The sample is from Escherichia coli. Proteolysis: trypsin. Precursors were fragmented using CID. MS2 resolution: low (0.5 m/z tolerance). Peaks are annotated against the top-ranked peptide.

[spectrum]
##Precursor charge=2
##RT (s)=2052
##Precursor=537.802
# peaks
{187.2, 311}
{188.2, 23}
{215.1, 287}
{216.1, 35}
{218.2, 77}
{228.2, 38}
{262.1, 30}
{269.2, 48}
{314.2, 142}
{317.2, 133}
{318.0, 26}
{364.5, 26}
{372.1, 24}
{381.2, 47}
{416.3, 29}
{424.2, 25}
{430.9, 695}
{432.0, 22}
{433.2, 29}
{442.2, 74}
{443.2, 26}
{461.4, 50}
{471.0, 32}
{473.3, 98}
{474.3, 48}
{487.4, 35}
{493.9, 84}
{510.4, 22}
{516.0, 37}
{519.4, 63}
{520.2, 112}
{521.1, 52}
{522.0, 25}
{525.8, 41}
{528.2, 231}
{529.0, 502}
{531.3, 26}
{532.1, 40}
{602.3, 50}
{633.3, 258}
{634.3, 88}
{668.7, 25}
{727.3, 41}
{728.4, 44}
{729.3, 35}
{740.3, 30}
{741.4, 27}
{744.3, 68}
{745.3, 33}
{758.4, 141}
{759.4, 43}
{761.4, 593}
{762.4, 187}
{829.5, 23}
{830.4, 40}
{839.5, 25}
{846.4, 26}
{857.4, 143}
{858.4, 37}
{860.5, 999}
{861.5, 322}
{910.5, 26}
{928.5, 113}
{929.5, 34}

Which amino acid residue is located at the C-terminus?
Lysine, K.

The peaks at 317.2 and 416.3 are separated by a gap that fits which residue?
The spacing of 99.1 matches valine (V), whose residue mass is 99.1.

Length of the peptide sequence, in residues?
10 residues.

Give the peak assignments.
| m/z | ion |
|---|---|
| 860.5 | y8 |
| 430.9 | y8 2+ |
| 761.4 | y7 |
| 529.0 | parent-H2O 2+ |
| 861.5 | y8 13C |
| 187.2 | a2 |
| 215.1 | b2 |
| 633.3 | y6 |
| 762.4 | y7 13C |
| 857.4 | b8 |
| 314.2 | b3 |
| 758.4 | b7 |
| 317.2 | y3 |
| 928.5 | b9 |
| 473.3 | y5 |
| 634.3 | y6 13C |
| 218.2 | y2 |
| 442.2 | b4 |
| 744.3 | y7-NH3 |
| 602.3 | b5 |
| 759.4 | b7 13C |
| 858.4 | b8 13C |
| 929.5 | b9 13C |
| 745.3 | y7-NH3 13C |
| 740.3 | b7-H2O |
| 416.3 | y4 |
| 443.2 | b4 13C |
| 910.5 | b9-H2O |
| 424.2 | b4-H2O |
| 839.5 | b8-H2O |
| 829.5 | a8 |

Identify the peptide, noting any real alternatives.
1. TLVQC[+57.0215]GVVAK: 99%